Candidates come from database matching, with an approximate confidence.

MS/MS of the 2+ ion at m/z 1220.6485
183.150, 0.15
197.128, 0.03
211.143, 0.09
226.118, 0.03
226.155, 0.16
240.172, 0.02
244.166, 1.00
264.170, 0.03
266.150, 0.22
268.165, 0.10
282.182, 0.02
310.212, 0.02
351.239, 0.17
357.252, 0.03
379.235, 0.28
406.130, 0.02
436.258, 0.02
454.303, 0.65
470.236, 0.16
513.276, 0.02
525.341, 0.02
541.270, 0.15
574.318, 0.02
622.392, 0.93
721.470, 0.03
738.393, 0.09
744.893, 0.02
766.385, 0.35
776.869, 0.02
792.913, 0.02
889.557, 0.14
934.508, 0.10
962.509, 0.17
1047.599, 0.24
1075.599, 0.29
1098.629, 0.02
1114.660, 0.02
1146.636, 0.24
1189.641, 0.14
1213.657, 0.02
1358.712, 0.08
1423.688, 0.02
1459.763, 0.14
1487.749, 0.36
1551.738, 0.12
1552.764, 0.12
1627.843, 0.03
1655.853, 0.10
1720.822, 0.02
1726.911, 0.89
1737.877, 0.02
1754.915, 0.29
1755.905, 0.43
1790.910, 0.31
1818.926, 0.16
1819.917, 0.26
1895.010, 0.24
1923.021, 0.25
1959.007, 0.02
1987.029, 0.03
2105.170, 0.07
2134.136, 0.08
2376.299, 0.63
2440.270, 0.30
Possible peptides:
#1 RSPEAPQPVIAM(+15.99)EEPAVPAPLPK: 99%
Mods: oxidation on M12; Calculated monoisotopic mass: 2439.2832 Da; Explained intensity: 68%; Protein: Hematopoietic lineage cell-specific protein (HCLS1, P14317); Position in protein: 274-296; Protein's organism: Homo sapiens; Measured neutral mass: 2439.282 Da
Peak labels:
183.150, 0.15 "?"
197.128, 0.03 "?"
211.143, 0.09 "?"
226.118, 0.03 "?"
226.155, 0.16 "y2-H2O"
240.172, 0.02 "?"
244.166, 1.00 "y2"
264.170, 0.03 "?"
266.150, 0.22 "PAP internal"
268.165, 0.10 "PAV internal"
282.182, 0.02 "APL internal"
310.212, 0.02 "PVI internal"
351.239, 0.17 "?"
357.252, 0.03 "y3"
379.235, 0.28 "PAPL internal"
406.130, 0.02 "M(+15.99)EE internal"
436.258, 0.02 "PAVPA internal"
454.303, 0.65 "y4"
470.236, 0.16 "b4"
513.276, 0.02 "a5"
525.341, 0.02 "y5"
541.270, 0.15 "b5"
574.318, 0.02 "y11^2"
622.392, 0.93 "y6"
721.470, 0.03 "y7"
738.393, 0.09 "a7"
744.893, 0.02 "?"
766.385, 0.35 "b7"
776.869, 0.02 "?"
792.913, 0.02 "?"
889.557, 0.14 "y9"
934.508, 0.10 "a9"
962.509, 0.17 "b9"
1047.599, 0.24 "a10"
1075.599, 0.29 "b10"
1098.629, 0.02 "?"
1114.660, 0.02 "?"
1146.636, 0.24 "b11"
1189.641, 0.14 "?"
1213.657, 0.02 "?"
1358.712, 0.08 "b13-CH4SO"
1423.688, 0.02 "?"
1459.763, 0.14 "?"
1487.749, 0.36 "b14-CH4SO"
1551.738, 0.12 "b14"
1552.764, 0.12 "?"
1627.843, 0.03 "?"
1655.853, 0.10 "b16-CH4SO"
1720.822, 0.02 "?"
1726.911, 0.89 "?"
1737.877, 0.02 "?"
1754.915, 0.29 "b17-CH4SO"
1755.905, 0.43 "b17-CH4SO isotope"
1790.910, 0.31 "a17"
1818.926, 0.16 "b17"
1819.917, 0.26 "b17 isotope"
1895.010, 0.24 "?"
1923.021, 0.25 "?"
1959.007, 0.02 "a19"
1987.029, 0.03 "b19"
2105.170, 0.07 "?"
2134.136, 0.08 "?"
2376.299, 0.63 "?"
2440.270, 0.30 "?"

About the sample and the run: Taxonomy: Homo sapiens. The sample: strain: SupT1; material: Flag immunoprecipitate from cell lysate. Protein cleavage by trypsin. The instrument used was Q Exactive. Where isotope peaks gave a fragment's charge, it was converted to its singly charged m/z.